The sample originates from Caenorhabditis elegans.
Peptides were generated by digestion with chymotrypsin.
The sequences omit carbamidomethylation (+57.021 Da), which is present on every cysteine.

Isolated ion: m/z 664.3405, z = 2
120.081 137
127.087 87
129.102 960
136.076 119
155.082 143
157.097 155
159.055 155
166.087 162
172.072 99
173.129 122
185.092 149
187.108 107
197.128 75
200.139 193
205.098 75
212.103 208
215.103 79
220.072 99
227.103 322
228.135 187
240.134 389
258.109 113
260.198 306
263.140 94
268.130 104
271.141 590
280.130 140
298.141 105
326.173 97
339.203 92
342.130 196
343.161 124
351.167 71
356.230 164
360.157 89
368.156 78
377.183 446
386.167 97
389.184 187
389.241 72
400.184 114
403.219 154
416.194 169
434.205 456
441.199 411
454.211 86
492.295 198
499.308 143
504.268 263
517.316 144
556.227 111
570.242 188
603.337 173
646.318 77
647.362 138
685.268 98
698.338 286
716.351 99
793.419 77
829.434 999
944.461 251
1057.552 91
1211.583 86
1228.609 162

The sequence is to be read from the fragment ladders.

Precursor neutral mass is 1326.666 Da (m/z 664.3405, charge state 2+).

Reading from the C-terminal end, the y series starts at water plus a proton (19.018):
y2 260.198: +241.180 = a gap that may be K + L/I (this step gives no order)
y3 389.241: +129.043 = E
y4 504.268: +115.027 = D
y5 603.337: +99.069 = V
y7 829.434: +226.097 = a gap that may be E + P (this step gives no order)
y8 944.461: +115.027 = D
y9 1057.552: +113.091 = L/I
y11 1228.609: +171.057 = a gap that may be G + N (this step gives no order)
From the last y ion to the whole peptide (MH+): 99.06 = V

b ladder as read from the N-terminus, with a proton (1.007) as the base:
b? 157.097: +156.090 = a gap that may be R, or G + V (this step gives no order)
b? 271.141: +114.044 = N

Joining the ladders at b 157.097 and y 1228.609: 57.02 = G

Putting the steps together: VGNLD<226.097>VDE<241.180>. This is not a full sequence. L is written for L/I.

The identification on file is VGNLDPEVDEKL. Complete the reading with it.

226.097 = PE (calculated 226.095)
241.180 = KL (calculated 241.179)
Calculated mass 1326.667 Da; observed 1326.666 Da.

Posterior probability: 0.99
What each peak is: 829.434 (y7) | 129.102 (a2) | 271.141 (b3) | 441.199 (int DPEV) | 260.198 (y2) | 698.338 (int PEVDEK) | 504.268 (y4) | 944.461 (y8) | 342.130 (int DPE) | 570.242 (int PEVDE) | 603.337 (y5) | 1228.609 (y11) | 157.097 (b2) | 343.161 (int NLD) | 400.184 (int GNLD) | 326.173 (int LDP) | 1057.552 (y9) | 1211.583 (y11-NH3) | 389.241 (y3)